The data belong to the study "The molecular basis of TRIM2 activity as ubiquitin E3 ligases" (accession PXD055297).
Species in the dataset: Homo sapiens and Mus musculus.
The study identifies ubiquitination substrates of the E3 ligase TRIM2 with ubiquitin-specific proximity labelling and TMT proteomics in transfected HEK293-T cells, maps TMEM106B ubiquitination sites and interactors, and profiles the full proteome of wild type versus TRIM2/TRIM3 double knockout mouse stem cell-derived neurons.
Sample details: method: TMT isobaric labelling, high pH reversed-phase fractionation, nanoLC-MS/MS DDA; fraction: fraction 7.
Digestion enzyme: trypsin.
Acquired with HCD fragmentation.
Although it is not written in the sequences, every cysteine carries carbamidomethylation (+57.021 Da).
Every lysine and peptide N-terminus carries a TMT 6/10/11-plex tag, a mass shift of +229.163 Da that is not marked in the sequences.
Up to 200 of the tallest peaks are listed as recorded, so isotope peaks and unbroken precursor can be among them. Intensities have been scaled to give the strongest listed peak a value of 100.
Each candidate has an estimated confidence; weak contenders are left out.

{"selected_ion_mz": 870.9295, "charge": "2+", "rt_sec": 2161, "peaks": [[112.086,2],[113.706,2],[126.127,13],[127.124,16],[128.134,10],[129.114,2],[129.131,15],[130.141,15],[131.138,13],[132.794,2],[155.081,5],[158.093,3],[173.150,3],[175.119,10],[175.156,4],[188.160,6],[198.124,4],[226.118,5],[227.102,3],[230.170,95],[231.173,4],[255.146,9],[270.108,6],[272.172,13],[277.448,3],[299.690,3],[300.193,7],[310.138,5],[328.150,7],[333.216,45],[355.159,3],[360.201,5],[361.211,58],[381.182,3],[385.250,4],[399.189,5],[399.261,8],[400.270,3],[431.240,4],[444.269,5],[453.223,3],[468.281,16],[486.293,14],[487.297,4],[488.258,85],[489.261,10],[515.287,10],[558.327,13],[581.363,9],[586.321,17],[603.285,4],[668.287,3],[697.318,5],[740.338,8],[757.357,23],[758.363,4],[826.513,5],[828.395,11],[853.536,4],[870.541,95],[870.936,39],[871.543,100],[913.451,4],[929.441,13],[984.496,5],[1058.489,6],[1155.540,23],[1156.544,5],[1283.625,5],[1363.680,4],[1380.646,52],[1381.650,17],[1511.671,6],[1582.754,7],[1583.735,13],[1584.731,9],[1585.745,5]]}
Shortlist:
* MPGAPETAPGDGAGAGR [0.99]
Mods: only the fixed ones; Formula: C69[13C]4H118N21[15N]O25S; Monoisotopic mass: 1739.8464 Da; Precursor mass error: -1.1 ppm; From protein: Rho-associated protein kinase (Rock2, F8VPK5); Organism: Mus musculus
Ion assignments: cleaved tag at 230.170, y6 at 488.258, b1 at 361.211, y16 at 1380.646, a1 at 333.216, precursor^2 at 870.936, y13 at 1155.540, y9 at 757.357, b4 at 586.321, y16 iso1 at 1381.650, tag reporter at 127.124, tag reporter at 129.131, tag reporter at 130.141, y11 at 929.441, tag reporter at 131.138, tag reporter at 126.127, a4 at 558.327, y10 at 828.395, y6 iso1 at 489.261, y1 at 175.119, tag reporter at 128.134, b3 at 515.287, y9-NH3 at 740.338, int PET at 328.150, y12 at 1058.489, int PGD at 270.108, int PG at 155.081, y4 at 360.201, y13 iso1 at 1156.544, b8 at 984.496, int APET at 399.189, int PET-H2O at 310.138, int PGA at 226.118, b7 at 913.451, y7 at 603.285, y5 at 431.240, y9 iso1 at 758.363, cleaved tag iso1 at 231.173, y1-NH3 at 158.093, int GAPE at 355.159, int PE at 227.102, Imm-R-NH3 at 112.086, Imm-R at 129.114